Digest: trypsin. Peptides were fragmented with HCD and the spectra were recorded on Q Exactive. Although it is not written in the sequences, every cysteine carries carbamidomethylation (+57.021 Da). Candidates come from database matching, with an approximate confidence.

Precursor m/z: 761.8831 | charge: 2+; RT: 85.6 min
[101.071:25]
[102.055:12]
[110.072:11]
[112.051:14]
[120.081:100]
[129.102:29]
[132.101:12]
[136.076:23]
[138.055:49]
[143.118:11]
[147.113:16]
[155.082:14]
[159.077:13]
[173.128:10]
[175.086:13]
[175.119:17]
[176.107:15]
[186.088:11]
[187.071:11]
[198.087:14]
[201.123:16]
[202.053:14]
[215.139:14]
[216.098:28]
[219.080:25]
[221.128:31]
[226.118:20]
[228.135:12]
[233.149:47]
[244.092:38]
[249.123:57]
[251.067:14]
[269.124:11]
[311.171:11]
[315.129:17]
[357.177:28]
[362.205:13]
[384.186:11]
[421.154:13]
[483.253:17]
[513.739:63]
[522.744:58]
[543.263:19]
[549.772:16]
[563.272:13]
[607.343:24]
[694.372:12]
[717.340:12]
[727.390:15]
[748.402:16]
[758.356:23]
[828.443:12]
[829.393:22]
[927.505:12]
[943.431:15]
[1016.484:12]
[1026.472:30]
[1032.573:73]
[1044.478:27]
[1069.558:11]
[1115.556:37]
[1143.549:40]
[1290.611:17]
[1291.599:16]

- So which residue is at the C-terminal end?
  L/I, that is, leucine or isoleucine.

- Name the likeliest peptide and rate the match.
  RGNSQSQANTVFTL
Confidence: almost certain, 99%

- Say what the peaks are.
  132.101 (y1), 233.149 (y2), 694.372 (y6), 543.263 (b5), 758.356 (b7), 829.393 (b8), 943.431 (b9), 1044.478 (b10), 522.744 (b10++), 1143.549 (b11), 1290.611 (b12), 215.139 (y2-H2O), 362.205 (y3-H2O), 1026.472 (b10-H2O), 513.739 (b10-H2O++), 563.272 (b11-H2O++), 1016.484 (a10), 1115.556 (a11), 101.071 (imm. Q), 120.081 (imm. F)

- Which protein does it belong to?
  Galactose oxidase (D9Q98_006265, A0A9D4TX69), residues 310 to 323.

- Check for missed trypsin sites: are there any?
  After R1; 1 in total.